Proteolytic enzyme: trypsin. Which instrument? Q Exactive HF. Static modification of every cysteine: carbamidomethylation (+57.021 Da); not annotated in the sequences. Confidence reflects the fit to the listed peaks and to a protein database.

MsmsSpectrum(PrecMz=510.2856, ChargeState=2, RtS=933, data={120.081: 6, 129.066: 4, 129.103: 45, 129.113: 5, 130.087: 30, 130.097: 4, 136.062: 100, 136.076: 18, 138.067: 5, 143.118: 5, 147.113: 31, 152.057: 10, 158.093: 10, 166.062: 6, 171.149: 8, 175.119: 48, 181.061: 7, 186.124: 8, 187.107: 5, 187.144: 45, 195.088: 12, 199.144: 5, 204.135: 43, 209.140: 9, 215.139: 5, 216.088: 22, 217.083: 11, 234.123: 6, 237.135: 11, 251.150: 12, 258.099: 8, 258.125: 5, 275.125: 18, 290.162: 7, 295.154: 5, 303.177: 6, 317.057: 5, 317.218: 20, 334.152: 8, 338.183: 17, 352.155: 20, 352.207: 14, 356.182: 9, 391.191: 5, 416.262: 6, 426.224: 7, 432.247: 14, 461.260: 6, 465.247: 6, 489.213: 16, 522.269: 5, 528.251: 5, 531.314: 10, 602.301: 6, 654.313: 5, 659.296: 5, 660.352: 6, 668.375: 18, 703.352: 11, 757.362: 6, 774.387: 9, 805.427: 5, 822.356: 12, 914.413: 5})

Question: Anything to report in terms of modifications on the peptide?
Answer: The answer is no.

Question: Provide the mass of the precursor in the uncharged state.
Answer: Neutral mass: 1018.557 Da; formula: (m/z − 1.00728) × 2.

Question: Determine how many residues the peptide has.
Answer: The peptide is 9 residues long.

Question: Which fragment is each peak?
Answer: y1 (147.113), y2 (204.135), y3 (317.218), y4 (432.247), y5 (531.314), y6 (668.375), y7 (805.427), b2 (215.139), b6 (703.352), y1-H2O (129.103), y1-NH3 (130.087), y2-H2O (186.124), y2-NH3 (187.107), a2 (187.144), int(HVDI) (465.247)

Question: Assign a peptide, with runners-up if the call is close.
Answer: {"TLHHVDIGK": 0.99}

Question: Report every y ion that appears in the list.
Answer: y1, y2, y3, y4, y5, y6 and y7.

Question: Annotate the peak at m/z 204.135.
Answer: At m/z 204.135: y2, corresponding to the last 2 residues (GK), charge 1+.

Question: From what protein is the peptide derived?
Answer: Glutathione-S transferase (PMI1780, B4EZE8, Proteus mirabilis), residues 27 to 35.

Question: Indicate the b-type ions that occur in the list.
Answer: b2 and b6.